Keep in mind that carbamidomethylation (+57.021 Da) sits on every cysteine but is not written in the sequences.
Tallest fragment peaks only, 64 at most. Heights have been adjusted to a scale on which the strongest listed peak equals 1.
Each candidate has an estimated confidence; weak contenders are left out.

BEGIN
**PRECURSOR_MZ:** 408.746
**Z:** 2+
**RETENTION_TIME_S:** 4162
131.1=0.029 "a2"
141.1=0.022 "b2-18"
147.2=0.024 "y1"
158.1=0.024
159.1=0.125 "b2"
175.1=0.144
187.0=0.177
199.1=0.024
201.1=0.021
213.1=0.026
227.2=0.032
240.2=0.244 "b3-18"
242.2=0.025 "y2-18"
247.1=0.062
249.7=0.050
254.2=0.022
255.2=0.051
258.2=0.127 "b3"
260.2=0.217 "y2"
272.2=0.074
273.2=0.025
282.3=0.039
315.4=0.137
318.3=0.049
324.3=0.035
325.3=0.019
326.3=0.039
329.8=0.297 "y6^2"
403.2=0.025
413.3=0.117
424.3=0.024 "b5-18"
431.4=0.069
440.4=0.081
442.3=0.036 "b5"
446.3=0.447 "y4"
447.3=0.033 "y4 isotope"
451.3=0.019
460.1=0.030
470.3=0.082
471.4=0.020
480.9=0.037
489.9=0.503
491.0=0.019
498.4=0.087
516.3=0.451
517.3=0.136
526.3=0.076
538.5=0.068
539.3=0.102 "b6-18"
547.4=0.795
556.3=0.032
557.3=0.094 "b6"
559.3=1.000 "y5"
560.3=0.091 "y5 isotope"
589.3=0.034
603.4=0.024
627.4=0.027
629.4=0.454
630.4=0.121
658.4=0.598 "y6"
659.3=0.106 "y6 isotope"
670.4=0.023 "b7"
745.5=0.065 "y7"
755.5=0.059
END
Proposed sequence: ASVLADIK
Certainty: secure
Modifications: none; Calculated monoisotopic mass: 815.4753 Da; Explained intensity: 46%; Backbone bonds with an ion: 7 of 7; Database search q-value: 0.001; From protein: DUF1585 domain-containing protein (Bd2532, Q6MK78); Protein positions: 385-392; Protein's organism: Bdellovibrio bacteriovorus

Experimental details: Experimental condition: organism: Bdellovibrio bacteriovorus; material: cells; extract: sucrose gradient top fraction (soluble cytosolic proteins); method: LTQ Orbitrap Velos, CID, 120 min stepped gradient. The peptides result from digestion with trypsin. Fragmentation method: CID. Fragment tolerance: 0.5 m/z.